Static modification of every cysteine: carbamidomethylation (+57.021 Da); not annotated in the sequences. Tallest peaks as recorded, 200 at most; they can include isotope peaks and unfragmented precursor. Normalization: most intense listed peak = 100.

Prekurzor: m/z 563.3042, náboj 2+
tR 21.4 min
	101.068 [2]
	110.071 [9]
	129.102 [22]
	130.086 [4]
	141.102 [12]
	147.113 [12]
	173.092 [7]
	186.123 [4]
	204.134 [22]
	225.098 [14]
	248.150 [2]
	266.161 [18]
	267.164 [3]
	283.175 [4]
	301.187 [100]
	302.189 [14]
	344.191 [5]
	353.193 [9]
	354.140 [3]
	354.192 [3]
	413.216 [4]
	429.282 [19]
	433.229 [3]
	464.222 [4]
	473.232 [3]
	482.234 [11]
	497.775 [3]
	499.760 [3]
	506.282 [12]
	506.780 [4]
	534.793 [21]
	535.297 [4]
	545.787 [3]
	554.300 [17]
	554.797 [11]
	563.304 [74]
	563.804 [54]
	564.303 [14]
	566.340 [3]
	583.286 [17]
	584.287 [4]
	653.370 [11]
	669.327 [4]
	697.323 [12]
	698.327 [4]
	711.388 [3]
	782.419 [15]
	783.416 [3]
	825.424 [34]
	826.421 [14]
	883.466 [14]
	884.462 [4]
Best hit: K(gg)TESHKPGK
Chance of being right: 0.99
Modified residues: a diglycine remnant of ubiquitin on K1
Precursor error: +0.0 ppm
Share of listed intensity explained: 85%
Cleavages seen: 8 of 8
Protein: Histone H2A type 2-B (H2AC21, Q8IUE6)
Residues: 120-128
Organism: Homo sapiens
Marked peaks:
  110.071 imm. H
  129.102 y(1)-H2O
  130.086 y(1)-NH3
  147.113 y(1)
  186.123 y(2)-H2O
  204.134 y(2)
  225.098 int. SH
  266.161 int. HK
  267.164 int. HK isotope
  283.175 y(3)-H2O
  301.187 y(3)
  302.189 y(3) isotope
  344.191 b(2)
  353.193 int. SHK
  354.140 int. ESH
  413.216 b(6)++
  429.282 y(4)
  433.229 y(8)-H2O++
  473.232 b(3)
  482.234 int. ESHK
  554.300 precursor-H2O++
  554.797 precursor-H2O++ isotope
  563.304 precursor++
  563.804 precursor++ isotope
  564.303 precursor++ 2nd isotope
  566.340 y(5)
  653.370 y(6)
  669.327 a(5)
  697.323 b(5)
  698.327 b(5) isotope
  782.419 y(7)
  783.416 y(7) isotope
  825.424 b(6)
  826.421 b(6) isotope
  883.466 y(8)
  884.462 y(8) isotope

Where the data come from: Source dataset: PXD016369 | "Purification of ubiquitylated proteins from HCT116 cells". The origin of the sample is Homo sapiens. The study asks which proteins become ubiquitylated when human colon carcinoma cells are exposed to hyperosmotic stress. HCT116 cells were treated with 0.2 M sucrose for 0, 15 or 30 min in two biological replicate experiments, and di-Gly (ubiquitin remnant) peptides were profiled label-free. Urea lysis with bortezomib; ubiquitylated proteins captured with biotinylated TR-TUBE and streptavidin beads, trypsin digestion, K-ε-GG antibody enrichment of di-Gly peptides, SDB/GC desalting; label-free LC-MS/MS on Q Exactive. Recorded for this sample: strain: HCT116; material: cells; health: colon carcinoma; treatment: untreated; dose: 0 M; time: 0 min; extract: di-Gly peptide enrichment of TUBE-captured ubiquitylated proteins. Cleavage enzyme: trypsin. Acquired on Q Exactive.